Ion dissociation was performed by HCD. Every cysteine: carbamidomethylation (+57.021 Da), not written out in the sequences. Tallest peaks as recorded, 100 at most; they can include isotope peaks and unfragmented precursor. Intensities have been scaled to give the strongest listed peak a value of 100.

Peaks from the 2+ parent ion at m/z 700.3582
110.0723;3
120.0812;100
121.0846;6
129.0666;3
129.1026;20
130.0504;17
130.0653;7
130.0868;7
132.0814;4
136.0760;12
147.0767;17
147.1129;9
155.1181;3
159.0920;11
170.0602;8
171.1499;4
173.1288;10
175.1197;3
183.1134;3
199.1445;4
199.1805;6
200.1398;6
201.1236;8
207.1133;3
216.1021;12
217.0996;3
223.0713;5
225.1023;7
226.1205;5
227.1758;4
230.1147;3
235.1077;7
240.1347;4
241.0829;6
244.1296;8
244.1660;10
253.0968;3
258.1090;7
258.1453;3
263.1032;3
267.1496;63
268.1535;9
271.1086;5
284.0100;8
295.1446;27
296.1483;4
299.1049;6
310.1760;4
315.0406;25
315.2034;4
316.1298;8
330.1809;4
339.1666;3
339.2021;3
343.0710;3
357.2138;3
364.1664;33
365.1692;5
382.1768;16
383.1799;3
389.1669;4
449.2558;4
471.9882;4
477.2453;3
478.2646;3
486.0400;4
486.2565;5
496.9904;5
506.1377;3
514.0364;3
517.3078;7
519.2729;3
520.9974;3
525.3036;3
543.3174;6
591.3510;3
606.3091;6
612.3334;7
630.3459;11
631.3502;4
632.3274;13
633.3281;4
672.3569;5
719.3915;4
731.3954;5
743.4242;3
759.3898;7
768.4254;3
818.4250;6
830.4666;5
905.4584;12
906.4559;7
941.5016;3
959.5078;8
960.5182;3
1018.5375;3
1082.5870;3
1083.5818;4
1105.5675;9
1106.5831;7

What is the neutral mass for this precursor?
Neutral mass = 2 × (m/z − 1.00728) = 1398.702 Da.

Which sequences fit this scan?
FFSLSSVDKLEQ
Confidence: secure

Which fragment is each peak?
120.0812 (immonium F) | 121.0846 (immonium F isotope) | 129.0666 (y1-H2O) | 130.0504 (y1-NH3) | 147.0767 (y1) | 173.1288 (int. SL-CO) | 183.1134 (int. SL-H2O) | 201.1236 (int. SL) | 207.1133 (int. FS-CO) | 217.0996 (int. FS-H2O) | 235.1077 (int. FS) | 244.1296 (int. DK) | 258.1090 (y2-H2O) | 267.1496 (a2) | 268.1535 (a2 isotope) | 295.1446 (b2) | 296.1483 (b2 isotope) | 357.2138 (int. DKL) | 364.1664 (b3-H2O) | 365.1692 (b3-H2O isotope) | 382.1768 (b3) | 383.1799 (b3 isotope) | 389.1669 (int. SSVD) | 477.2453 (b4-H2O) | 486.2565 (int. DKLE) | 632.3274 (y5) | 633.3281 (y5 isotope) | 731.3954 (y6) | 818.4250 (y7) | 905.4584 (y8) | 906.4559 (y8 isotope) | 1018.5375 (y9) | 1105.5675 (y10)

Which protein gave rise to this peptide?
WD repeat domain phosphoinositide-interacting protein 2 (WIPI2, Q9Y4P8), residues 55 to 66.

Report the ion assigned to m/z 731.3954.
What appears at m/z 731.3954 is y6, namely the last 6 residues (VDKLEQ), charge 1+.

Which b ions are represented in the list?
b2 and b3.